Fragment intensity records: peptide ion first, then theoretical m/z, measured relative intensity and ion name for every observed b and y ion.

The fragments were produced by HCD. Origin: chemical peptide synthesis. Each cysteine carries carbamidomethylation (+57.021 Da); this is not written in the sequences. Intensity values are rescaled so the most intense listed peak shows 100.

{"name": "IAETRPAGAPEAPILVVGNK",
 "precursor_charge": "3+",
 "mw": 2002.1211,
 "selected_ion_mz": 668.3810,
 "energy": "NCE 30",
 "msms": [[147.113, 11, "y1"], [185.128, 25, "b2"], [261.156, 6, "y2"], [314.171, 2, "b3"], [318.177, 25, "y3"], [398.719, 3, "b8 2+"], [417.246, 32, "y4"], [420.271, 47, "y8 2+"], [434.238, 10, "b9 2+"], [455.790, 6, "y9 2+"], [482.764, 9, "b10 2+"], [516.314, 26, "y5"], [547.285, 13, "b11 2+"], [568.837, 34, "y11 2+"], [571.320, 10, "b5"], [582.804, 14, "b12 2+"], [629.398, 42, "y6"], [631.330, 11, "b13 2+"], [687.872, 6, "b14 2+"], [739.410, 3, "b7"], [742.482, 13, "y7"], [796.431, 7, "b8"], [839.535, 82, "y8"], [845.486, 14, "y17 2+"], [867.468, 100, "b9"], [910.007, 36, "y18 2+"], [945.526, 35, "y19 2+"], [1039.615, 10, "y10"], [1093.564, 26, "b11"], [1136.667, 15, "y11"], [1164.601, 39, "b12"]]}

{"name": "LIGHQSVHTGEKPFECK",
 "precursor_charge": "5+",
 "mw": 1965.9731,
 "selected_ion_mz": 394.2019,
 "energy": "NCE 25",
 "msms": [[147.113, 38, "y1"], [227.175, 16, "b2"], [307.143, 49, "y2"], [340.657, 83, "y5 2+"], [404.705, 24, "y6 2+"], [497.737, 62, "y8 2+"], [516.249, 48, "y13 3+"], [548.261, 92, "y9 2+"], [561.935, 38, "y14 3+"], [580.942, 100, "y15 3+"], [583.254, 26, "y4"], [680.307, 48, "y5"]]}

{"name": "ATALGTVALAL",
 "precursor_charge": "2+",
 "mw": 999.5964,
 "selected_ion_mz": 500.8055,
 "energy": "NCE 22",
 "msms": [[132.102, 100, "y1"], [173.092, 14, "b2"], [203.139, 92, "y2"], [316.223, 20, "y3"], [357.213, 15, "b4"], [486.329, 9, "y5"], [644.398, 10, "y7"], [685.388, 61, "b8"], [798.472, 52, "b9"], [869.509, 30, "b10"]]}

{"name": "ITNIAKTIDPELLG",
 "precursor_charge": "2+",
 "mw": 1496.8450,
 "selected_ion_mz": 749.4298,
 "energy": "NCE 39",
 "msms": [[189.123, 58, "y2"], [215.139, 49, "b2"], [302.207, 5, "y3"], [329.182, 100, "b3"], [442.266, 35, "b4"], [513.303, 21, "b5"], [528.303, 15, "y5"], [641.398, 12, "b6"], [742.446, 30, "b7"], [756.414, 29, "y7"], [855.530, 16, "b8"], [857.461, 15, "y8"], [970.557, 64, "b9"], [1196.652, 48, "b11"]]}

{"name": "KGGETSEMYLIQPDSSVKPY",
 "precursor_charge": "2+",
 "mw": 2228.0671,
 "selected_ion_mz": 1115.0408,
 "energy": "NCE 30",
 "msms": [[182.081, 1, "y1"], [186.124, 2, "b2"], [243.145, 2, "b3"], [279.134, 100, "y2"], [372.188, 10, "b4"], [407.229, 77, "y3"], [473.235, 9, "b5"], [506.297, 4, "y4"], [548.753, 11, "b10 2+"], [560.267, 7, "b6"], [593.329, 4, "y5"], [605.295, 7, "b11 2+"], [669.324, 3, "b12 2+"], [680.361, 17, "y6"], [689.310, 20, "b7"], [795.388, 2, "y7"], [820.351, 25, "b8"], [835.411, 1, "y14 2+"], [892.441, 50, "y8"], [975.977, 1, "b18 2+"], [983.414, 35, "b9"], [1020.500, 14, "y9"], [1022.483, 2, "y18 2+"], [1024.504, 6, "b19 2+"], [1096.498, 55, "b10"], [1133.584, 11, "y10"], [1209.582, 64, "b11"], [1246.668, 9, "y11"], [1337.641, 68, "b12"], [1409.731, 5, "y12"], [1434.693, 1, "b13"], [1540.772, 4, "y13"], [1549.720, 5, "b14"], [1636.752, 1, "b15"], [1669.814, 1, "y14"], [1723.784, 2, "b16"], [1756.846, 1, "y15"], [1822.853, 6, "b17"], [1857.894, 1, "y16"], [1950.948, 1, "b18"]]}

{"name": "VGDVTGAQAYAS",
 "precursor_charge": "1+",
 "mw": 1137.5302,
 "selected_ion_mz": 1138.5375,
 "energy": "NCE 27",
 "msms": [[157.097, 1, "b2"], [177.087, 1, "y2"], [272.124, 12, "b3"], [340.150, 5, "y3"], [371.193, 7, "b4"], [411.187, 9, "y4"], [472.240, 13, "b5"], [529.262, 10, "b6"], [539.246, 21, "y5"], [600.299, 44, "b7"], [610.283, 5, "y6"], [667.305, 6, "y7"], [728.357, 54, "b8"], [768.352, 12, "y8"], [799.394, 100, "b9"], [867.421, 2, "y9"], [962.458, 46, "b10"], [1033.495, 28, "b11"]]}

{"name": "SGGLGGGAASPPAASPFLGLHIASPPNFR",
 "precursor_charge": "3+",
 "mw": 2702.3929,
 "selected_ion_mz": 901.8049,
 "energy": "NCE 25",
 "msms": [[145.061, 1, "b2"], [175.119, 1, "y1"], [202.082, 3, "b3"], [315.166, 2, "b4"], [372.188, 3, "b5"], [429.209, 2, "b6"], [486.231, 2, "b7"], [519.778, 2, "y9 2+"], [533.283, 1, "y4"], [557.268, 9, "b8"], [576.320, 1, "y10 2+"], [604.830, 1, "y11 2+"], [628.305, 12, "b9"], [630.336, 6, "y5"], [715.337, 22, "b10"], [717.368, 4, "y6"], [783.433, 3, "y14 2+"], [788.405, 5, "y7"], [812.390, 1, "b11"], [826.949, 3, "y15 2+"], [862.468, 2, "y16 2+"], [897.986, 1, "y17 2+"], [901.489, 7, "y8"], [901.963, 11, "b21 2+"], [946.513, 9, "y18 2+"], [958.505, 1, "b22 2+"], [980.480, 1, "b13"], [995.039, 100, "y19 2+"], [1037.539, 1, "b24 2+"], [1038.548, 33, "y9"], [1038.555, 33, "y20 2+"], [1051.517, 1, "b14"], [1074.073, 16, "y21 2+"], [1109.592, 4, "y22 2+"], [1138.103, 4, "y23 2+"], [1166.614, 4, "y24 2+"], [1195.124, 5, "y25 2+"], [1208.653, 2, "y11"], [1565.859, 2, "y14"], [1652.891, 1, "y15"]]}

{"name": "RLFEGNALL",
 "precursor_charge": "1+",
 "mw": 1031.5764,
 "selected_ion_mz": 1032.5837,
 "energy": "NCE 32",
 "msms": [[270.192, 10, "b2"], [546.303, 100, "b4"], [603.325, 17, "b5"], [717.368, 23, "b6"], [788.405, 22, "b7"], [901.489, 44, "b8"]]}

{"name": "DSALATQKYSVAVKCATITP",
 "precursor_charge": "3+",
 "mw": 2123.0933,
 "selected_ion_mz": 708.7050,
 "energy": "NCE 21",
 "msms": [[116.071, 92, "y1"], [217.118, 66, "y2"], [458.225, 6, "b5"], [582.798, 4, "b11 2+"], [618.317, 7, "b12 2+"], [655.345, 5, "y12 2+"], [847.433, 8, "b16 2+"], [897.956, 22, "b17 2+"], [954.498, 59, "b18 2+"], [1005.022, 100, "b19 2+"], [1005.040, 100, "y19 2+"], [1164.589, 7, "b11"], [1235.627, 3, "b12"], [1334.695, 17, "b13"]]}

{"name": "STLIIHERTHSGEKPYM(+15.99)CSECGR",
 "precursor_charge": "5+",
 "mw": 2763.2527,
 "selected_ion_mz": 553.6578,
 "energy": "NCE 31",
 "msms": [[175.119, 8, "y1"], [189.087, 70, "b2"], [232.140, 13, "y2"], [302.171, 7, "b3"], [384.642, 4, "y6 2+"], [392.171, 58, "y3"], [415.255, 5, "b4"], [521.214, 39, "y4"], [608.246, 27, "y5"], [657.614, 13, "y16 3+"], [700.628, 34, "y17 3+"], [745.297, 11, "y12 2+"], [746.314, 100, "y18 3+"], [768.276, 26, "y6"], [784.009, 90, "y19 3+"], [788.813, 14, "y13 2+"], [821.704, 19, "y20 3+"], [915.312, 6, "y7"], [1175.428, 8, "y9"]]}

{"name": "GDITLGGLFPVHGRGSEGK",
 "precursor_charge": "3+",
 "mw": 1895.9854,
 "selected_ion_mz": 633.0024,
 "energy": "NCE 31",
 "msms": [[147.113, 6, "y1"], [173.056, 3, "b2"], [204.134, 6, "y2"], [286.140, 18, "b3"], [387.187, 20, "b4"], [414.210, 5, "y8 2+"], [477.230, 2, "y5"], [500.271, 2, "b5"], [512.270, 32, "y10 2+"], [557.293, 3, "b6"], [585.804, 18, "y11 2+"], [604.327, 1, "b12 2+"], [633.331, 46, "y6"], [642.346, 4, "y12 2+"], [670.857, 16, "y13 2+"], [690.353, 13, "y7"], [699.368, 100, "y14 2+"], [755.910, 36, "y15 2+"], [806.434, 59, "y16 2+"], [827.412, 10, "y8"], [847.436, 3, "b17 2+"], [926.480, 3, "y9"], [1023.533, 28, "y10"], [1170.601, 4, "y11"]]}

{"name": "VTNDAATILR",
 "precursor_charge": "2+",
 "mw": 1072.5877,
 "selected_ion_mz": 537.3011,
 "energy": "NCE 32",
 "msms": [[175.119, 12, "y1"], [201.123, 28, "b2"], [288.203, 7, "y2"], [315.166, 1, "b3"], [401.287, 10, "y3"], [430.193, 5, "b4"], [437.243, 1, "y8 2+"], [487.767, 2, "y9 2+"], [501.230, 1, "b5"], [502.335, 34, "y4"], [572.267, 1, "b6"], [573.372, 58, "y5"], [644.409, 59, "y6"], [759.436, 46, "y7"], [873.479, 100, "y8"], [974.527, 32, "y9"]]}

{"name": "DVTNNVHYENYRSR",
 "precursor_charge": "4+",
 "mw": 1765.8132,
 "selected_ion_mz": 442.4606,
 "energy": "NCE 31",
 "msms": [[175.119, 9, "y1"], [215.103, 14, "b2"], [262.151, 2, "y2"], [291.161, 1, "y4 2+"], [316.150, 1, "b3"], [348.183, 6, "y5 2+"], [375.513, 13, "y8 3+"], [408.535, 4, "y9 3+"], [412.704, 8, "y6 2+"], [446.550, 7, "y10 3+"], [484.564, 18, "y11 3+"], [494.236, 44, "y7 2+"], [518.247, 40, "y12 3+"], [551.269, 1, "y13 3+"], [562.765, 100, "y8 2+"], [612.299, 33, "y9 2+"], [669.321, 47, "y10 2+"], [695.358, 2, "y5"], [726.342, 12, "y11 2+"], [824.401, 2, "y6"], [987.464, 2, "y7"]]}